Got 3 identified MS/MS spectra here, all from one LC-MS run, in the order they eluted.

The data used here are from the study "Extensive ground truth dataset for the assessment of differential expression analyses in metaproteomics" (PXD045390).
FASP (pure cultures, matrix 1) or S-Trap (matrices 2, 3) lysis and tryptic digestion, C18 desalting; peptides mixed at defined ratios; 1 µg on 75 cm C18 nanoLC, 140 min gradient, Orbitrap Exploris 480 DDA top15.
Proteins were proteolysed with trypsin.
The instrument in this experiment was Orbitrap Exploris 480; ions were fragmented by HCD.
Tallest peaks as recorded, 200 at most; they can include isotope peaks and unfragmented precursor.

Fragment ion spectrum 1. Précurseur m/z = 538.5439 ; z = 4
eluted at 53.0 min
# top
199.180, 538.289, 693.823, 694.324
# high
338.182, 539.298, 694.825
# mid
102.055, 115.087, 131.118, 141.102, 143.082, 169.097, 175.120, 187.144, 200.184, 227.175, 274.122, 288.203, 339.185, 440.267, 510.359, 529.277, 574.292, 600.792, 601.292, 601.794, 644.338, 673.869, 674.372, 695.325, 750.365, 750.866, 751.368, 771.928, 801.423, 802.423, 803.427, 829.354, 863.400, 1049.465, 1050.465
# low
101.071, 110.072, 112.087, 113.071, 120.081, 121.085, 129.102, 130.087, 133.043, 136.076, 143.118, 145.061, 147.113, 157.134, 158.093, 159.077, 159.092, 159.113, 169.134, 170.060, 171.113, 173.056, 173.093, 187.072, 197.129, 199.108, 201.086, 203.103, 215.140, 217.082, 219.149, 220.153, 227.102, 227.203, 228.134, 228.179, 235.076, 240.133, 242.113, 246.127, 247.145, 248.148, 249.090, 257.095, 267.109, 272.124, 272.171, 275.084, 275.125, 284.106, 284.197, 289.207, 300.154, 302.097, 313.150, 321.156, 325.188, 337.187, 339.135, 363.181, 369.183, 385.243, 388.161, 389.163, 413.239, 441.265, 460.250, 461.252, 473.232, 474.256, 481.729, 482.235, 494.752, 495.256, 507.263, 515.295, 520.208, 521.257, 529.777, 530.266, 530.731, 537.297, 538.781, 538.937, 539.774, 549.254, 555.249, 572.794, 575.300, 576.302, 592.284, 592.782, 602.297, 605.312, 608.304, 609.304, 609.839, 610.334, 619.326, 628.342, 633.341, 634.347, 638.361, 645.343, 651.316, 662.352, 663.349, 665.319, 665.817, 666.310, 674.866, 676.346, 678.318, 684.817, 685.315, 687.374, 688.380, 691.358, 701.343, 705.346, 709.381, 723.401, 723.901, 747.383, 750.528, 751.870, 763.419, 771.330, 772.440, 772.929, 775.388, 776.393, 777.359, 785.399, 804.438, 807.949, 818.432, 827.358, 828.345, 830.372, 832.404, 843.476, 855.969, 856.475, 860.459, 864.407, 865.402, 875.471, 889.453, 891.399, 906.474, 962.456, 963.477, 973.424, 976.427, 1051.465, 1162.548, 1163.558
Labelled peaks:
101.07 → imm Q
102.06 → imm E
112.09 → imm R-NH3
115.09 → a2
143.08 → b2
158.09 → y1-NH3
175.12 → y1
272.12 → b3
272.17 → y2
538.29 → precursor^4+
608.30 → b7
609.30 → b7 iso1
609.84 → y11^2+
638.36 → y6
673.87 → y12^2+
674.37 → y12^2+ iso1
723.40 → y13^2+
723.90 → y13^2+ iso1
763.42 → y14-NH3^2+
771.93 → y14^2+
855.97 → y16^2+
856.48 → y16^2+ iso1
Suggested sequence: AAEPAPAPVQARPQQPTPAPR isolated at M+1
Assignment confidence: 90%
Monoisotopic mass: 2149.1392 Da

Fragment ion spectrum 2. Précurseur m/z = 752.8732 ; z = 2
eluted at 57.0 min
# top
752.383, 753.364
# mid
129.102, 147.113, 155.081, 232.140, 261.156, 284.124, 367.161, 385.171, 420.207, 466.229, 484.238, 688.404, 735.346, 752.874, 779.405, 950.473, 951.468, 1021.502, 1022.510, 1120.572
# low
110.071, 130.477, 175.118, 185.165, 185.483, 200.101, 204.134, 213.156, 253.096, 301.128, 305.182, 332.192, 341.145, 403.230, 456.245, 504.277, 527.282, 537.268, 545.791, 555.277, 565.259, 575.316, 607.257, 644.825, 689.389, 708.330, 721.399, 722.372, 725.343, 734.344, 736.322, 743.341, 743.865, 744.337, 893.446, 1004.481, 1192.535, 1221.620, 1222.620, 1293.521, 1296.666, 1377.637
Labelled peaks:
129.10 → y1-H2O
147.11 → y1
155.08 → b2
200.10 → AAG internal
204.13 → y2
261.16 → y3
284.12 → b3
332.19 → y4
367.16 → b4-H2O
385.17 → b4
403.23 → y5
456.25 → a5
466.23 → b5-H2O
484.24 → b5
504.28 → y6
527.28 → a6
537.27 → b6-H2O
555.28 → b6
575.32 → y7
708.33 → b8-H2O
743.87 → precursor-H2O^2+
752.87 → precursor^2+
779.41 → y9
893.45 → y10
950.47 → y11
951.47 → y11 iso1
1004.48 → y12-NH3
1021.50 → y12
1022.51 → y12 iso1
1120.57 → y13
1221.62 → y14
1222.62 → y14 iso1
Suggested sequence: PGETVAGNGFATAAGGK
Assignment confidence: 99%
Monoisotopic mass: 1503.7318 Da

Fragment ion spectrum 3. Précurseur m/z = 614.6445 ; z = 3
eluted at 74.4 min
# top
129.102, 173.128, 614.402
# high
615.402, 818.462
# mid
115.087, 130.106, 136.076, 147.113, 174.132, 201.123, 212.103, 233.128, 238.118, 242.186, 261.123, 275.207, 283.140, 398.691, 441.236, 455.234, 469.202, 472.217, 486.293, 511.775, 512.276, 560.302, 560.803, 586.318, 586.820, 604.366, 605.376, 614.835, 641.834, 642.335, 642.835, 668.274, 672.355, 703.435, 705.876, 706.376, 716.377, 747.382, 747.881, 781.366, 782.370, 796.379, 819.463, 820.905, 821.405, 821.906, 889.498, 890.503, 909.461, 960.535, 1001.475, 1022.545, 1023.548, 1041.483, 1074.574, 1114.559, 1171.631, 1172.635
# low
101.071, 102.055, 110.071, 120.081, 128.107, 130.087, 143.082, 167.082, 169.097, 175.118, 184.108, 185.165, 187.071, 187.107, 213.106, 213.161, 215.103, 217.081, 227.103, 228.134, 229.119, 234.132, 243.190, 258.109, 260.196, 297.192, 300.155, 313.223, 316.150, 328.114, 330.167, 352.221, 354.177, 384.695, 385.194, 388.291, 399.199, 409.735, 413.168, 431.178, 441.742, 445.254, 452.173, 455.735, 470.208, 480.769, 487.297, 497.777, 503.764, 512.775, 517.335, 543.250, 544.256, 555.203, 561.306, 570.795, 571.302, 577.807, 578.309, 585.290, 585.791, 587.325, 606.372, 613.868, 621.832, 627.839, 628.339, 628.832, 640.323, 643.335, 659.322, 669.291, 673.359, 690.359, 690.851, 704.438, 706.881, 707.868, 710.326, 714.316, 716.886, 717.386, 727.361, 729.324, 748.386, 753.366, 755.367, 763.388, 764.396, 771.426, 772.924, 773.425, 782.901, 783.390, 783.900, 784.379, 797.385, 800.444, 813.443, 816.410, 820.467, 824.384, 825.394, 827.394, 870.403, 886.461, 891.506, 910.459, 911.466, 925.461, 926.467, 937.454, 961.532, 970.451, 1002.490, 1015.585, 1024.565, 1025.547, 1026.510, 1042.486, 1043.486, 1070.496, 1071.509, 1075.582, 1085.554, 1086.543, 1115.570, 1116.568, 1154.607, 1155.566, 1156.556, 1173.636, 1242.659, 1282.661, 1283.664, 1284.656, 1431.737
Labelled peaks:
102.06 → imm E
129.10 → y1-H2O
130.09 → y1-NH3
130.11 → y1-H2O iso1
147.11 → y1
173.13 → a2
174.13 → a2 iso1
201.12 → b2
242.19 → y2-H2O
243.19 → y2-H2O iso1
260.20 → y2
297.19 → PAK internal
313.22 → AKL internal
316.15 → b3
328.11 → DDP internal
413.17 → b4-H2O
431.18 → b4
486.29 → y4
487.30 → y4 iso1
585.29 → b11^2+
585.79 → b11^2+ iso1
621.83 → y11^2+
672.36 → y6
673.36 → y6 iso1
705.88 → y13^2+
706.38 → y13^2+ iso1
706.88 → y13^2+ iso2
710.33 → b7-NH3
727.36 → b7
763.39 → y14^2+
771.43 → y7
820.91 → y15^2+
821.41 → y15^2+ iso1
821.91 → y15^2+ iso2
886.46 → y8
937.45 → b9-H2O
1001.48 → y9
1070.50 → b10
1114.56 → y10
1115.57 → y10 iso1
1116.57 → y10 iso2
1242.66 → y11
Suggested sequence: TVDDPAKLDDVGEPELK isolated at M+1
Assignment confidence: 99%
Monoisotopic mass: 1839.9102 Da